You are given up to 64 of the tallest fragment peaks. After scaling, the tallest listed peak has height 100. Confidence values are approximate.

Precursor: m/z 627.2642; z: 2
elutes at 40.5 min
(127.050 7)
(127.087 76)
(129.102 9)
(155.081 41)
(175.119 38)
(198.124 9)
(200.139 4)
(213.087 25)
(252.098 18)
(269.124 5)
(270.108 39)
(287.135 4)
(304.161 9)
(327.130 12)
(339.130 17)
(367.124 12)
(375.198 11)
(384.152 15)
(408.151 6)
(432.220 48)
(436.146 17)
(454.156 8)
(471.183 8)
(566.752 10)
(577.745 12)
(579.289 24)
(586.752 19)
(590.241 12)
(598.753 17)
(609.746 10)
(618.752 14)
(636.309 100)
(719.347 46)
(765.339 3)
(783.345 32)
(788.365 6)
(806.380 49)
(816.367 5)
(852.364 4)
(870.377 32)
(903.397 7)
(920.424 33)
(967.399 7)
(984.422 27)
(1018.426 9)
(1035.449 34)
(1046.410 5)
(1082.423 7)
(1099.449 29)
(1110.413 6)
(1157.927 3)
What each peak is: 175.119 is y1+ +R, 304.161 is y2+ +E, 375.198 is y3+ +A, 432.220 is y4+ +G, 579.289 is y5+ +F, 636.309 is y6+ +G, 783.345 is y7+ +M(ox), 870.377 is y8+ +S, 984.422 is y9+ +N, 1099.449 is y10+ +D, 598.753 is y11++ +P, 155.081 is b2+ +GP, 270.108 is b3+ +D, 384.152 is b4+ +N, 471.183 is b5+ +S, 287.135 is y2-NH3+, 719.347 is y7-CH4SO+, 765.339 is y7-H2O+, 806.380 is y8-CH4SO+, 852.364 is y8-H2O+, 920.424 is y9-CH4SO+, 967.399 is y9-NH3+, 1035.449 is y10-CH4SO+, 1082.423 is y10-NH3+, 566.752 is y11-CH4SO++, 590.241 is y11-NH3++, 252.098 is b3-H2O+, 367.124 is b4-NH3+, 454.156 is b5-NH3+, 127.087 is a2+, 618.752 is precursor-NH3++, 213.087 is int. PD, 327.130 is int. PDN
Putative peptide: GPDNSM(ox)GFGAER
Est. probability: 99%
Other contenders: none found
Formula: C50H76N16O20S
Calculated mass: 1252.5143 Da
Error: -0.3 ppm
Share of listed intensity explained: 84%
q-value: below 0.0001
Species: Homo sapiens

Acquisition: The sample comes from Homo sapiens. Experimental condition: strain: MDA-MB-231; material: cell lysate; extract: RNA pull-down with biotinylated antisense probe, on-bead tryptic digest. Protease for the digest: trypsin. Fragmentation: HCD; instrument: Orbitrap Exploris 480.